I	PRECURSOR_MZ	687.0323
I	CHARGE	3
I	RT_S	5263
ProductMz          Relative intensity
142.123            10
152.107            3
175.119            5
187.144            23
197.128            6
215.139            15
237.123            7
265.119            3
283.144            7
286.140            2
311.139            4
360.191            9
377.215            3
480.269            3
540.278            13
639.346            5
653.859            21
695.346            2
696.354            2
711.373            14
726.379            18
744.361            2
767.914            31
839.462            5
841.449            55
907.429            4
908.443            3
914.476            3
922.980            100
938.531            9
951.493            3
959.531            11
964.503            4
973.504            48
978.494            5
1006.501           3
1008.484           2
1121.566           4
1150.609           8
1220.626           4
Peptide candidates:
  ITYFLDRPDVLSVYTTR | high, 99%
Modifications: none
Formula: C95H147N23O28
Monoisotopic mass: 2058.0786 Da
Error: -1.7 ppm
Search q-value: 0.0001
Precursor neutral mass: 2058.075 Da
Order not fixed by the main ion series: P8-D9
Marked peaks:
* 175.119 = y1
* 187.144 = a2
* 197.128 = b2-18
* 215.139 = b2
* 237.123 = internal TY-28
* 265.119 = internal TY
* 283.144 = internal YF-28
* 311.139 = internal YF
* 360.191 = b3-18
* 377.215 = y3
* 540.278 = y4
* 639.346 = y5
* 653.859 = y11^2+
* 711.373 = y12^2+
* 726.379 = y6
* 767.914 = y13^2+
* 839.462 = y7
* 841.449 = y14^2+
* 914.476 = y15-17^2+
* 922.980 = y15^2+
* 938.531 = y8
* 964.503 = y16-18^2+
* 973.504 = y16^2+
* 1121.566 = b9
* 1150.609 = y10
* 1220.626 = b10

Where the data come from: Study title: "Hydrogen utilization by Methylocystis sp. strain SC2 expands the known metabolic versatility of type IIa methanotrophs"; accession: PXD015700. The biological source of the sample is Methylocystis hydrogenophila. Sample conditions: strain: SC2; material: cells. Cleaved with trypsin. Recorded on Q Exactive.